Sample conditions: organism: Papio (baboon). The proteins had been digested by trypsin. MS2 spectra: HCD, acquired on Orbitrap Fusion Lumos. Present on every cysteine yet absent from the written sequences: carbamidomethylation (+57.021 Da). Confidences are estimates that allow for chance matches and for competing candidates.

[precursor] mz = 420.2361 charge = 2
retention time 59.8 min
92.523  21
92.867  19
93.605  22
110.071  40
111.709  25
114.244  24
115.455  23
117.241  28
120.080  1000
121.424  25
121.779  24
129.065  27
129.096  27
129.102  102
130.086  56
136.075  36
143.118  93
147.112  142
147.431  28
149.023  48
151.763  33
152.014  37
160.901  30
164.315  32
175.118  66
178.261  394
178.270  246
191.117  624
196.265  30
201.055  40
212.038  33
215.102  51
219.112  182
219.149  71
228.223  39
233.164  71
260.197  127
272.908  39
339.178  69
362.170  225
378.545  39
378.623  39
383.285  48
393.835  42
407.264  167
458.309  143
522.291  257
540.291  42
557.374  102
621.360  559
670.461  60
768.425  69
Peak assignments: 120.080 immonium F, 191.117 a2, 621.360 y5, 522.291 y4, 362.170 internal-FVD, 219.112 b2, 407.264 y3, 147.112 y1, 260.197 y2, 129.102 y1-H2O, 768.425 y6, 130.086 y1-NH3, 215.102 internal-VD
Call: AFVDFLK
Certainty: 0.99
PTMs: none
Share of listed intensity explained: 61%
Bonds covered: 6 of 6
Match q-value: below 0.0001
Source protein: Complement component 1 Q subcomponent-binding protein, mitochondrial (C1QBP, A0A2I3MR67)
Precursor neutral mass: 838.458 Da
Order not fixed by the main ion series: none